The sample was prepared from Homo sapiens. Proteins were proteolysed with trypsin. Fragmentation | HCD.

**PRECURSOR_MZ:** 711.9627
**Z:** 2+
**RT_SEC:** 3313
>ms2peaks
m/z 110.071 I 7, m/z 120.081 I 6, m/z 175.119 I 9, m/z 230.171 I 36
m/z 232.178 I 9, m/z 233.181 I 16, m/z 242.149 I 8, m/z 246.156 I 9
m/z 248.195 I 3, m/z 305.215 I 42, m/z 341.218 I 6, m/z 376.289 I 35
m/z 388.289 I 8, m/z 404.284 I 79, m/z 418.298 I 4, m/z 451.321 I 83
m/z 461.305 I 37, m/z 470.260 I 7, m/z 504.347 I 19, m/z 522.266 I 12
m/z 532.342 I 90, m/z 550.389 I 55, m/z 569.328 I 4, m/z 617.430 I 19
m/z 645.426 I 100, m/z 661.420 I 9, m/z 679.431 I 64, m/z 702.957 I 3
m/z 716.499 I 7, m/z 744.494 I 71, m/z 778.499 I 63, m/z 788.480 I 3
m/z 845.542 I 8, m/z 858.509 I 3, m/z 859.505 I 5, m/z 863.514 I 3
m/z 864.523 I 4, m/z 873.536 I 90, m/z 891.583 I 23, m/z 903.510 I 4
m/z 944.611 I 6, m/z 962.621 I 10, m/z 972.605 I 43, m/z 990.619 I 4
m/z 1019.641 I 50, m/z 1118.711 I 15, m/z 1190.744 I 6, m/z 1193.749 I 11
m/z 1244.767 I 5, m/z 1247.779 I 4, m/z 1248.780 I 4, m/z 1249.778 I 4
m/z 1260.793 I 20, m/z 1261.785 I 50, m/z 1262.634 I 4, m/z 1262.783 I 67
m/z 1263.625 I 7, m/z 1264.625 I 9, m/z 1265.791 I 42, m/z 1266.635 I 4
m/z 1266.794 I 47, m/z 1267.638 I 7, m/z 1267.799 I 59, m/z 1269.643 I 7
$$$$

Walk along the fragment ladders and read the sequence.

The precursor appears at m/z 711.9627 with charge 2+; its neutral mass is 1421.911 Da.

y ladder (C-terminus first), start = water + proton (19.018):
y1 451.321: +432.303 = K(+304.21)
y2 550.389: +99.068 = V
y3 679.431: +129.042 = E
y4 778.499: +99.068 = V
y5 891.583: +113.084 = L/I
y6 962.621: +71.038 = A
y7 1019.641: +57.020 = G
Subtracting the last y ion from MH+: 403.28 = V with the terminal +304.21

Start at 1.007 (a proton) and follow the b series from the N-terminus:
b1 404.284: +403.277 = V with the terminal +304.21
b2 461.305: +57.021 = G
b3 532.342: +71.037 = A
b4 645.426: +113.084 = L/I
b5 744.494: +99.068 = V
b6 873.536: +129.042 = E
b7 972.605: +99.069 = V
Delta (MH+ - H2O - last b): 432.30 = K(+304.21)

Sequence matched: [TMTpro]-VGAIVEVK[TMTpro] (theoretical mass 1421.910 Da). Note that the steps do not separate L from I.

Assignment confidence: 0.99
Marked peaks:
242.15	internal GAI
305.22	intact tag
341.22	internal GAIV
376.29	a(1)
404.28	b(1)
451.32	y(1)
461.31	b(2)
504.35	a(3)
532.34	b(3)
550.39	y(2)
617.43	a(4)
645.43	b(4)
661.42	y(3)-H2O
679.43	y(3)
702.96	precursor-H2O^2
716.50	a(5)
744.49	b(5)
778.50	y(4)
845.54	a(6)
873.54	b(6)
891.58	y(5)
944.61	y(6)-H2O
962.62	y(6)
972.61	b(7)
1019.64	y(7)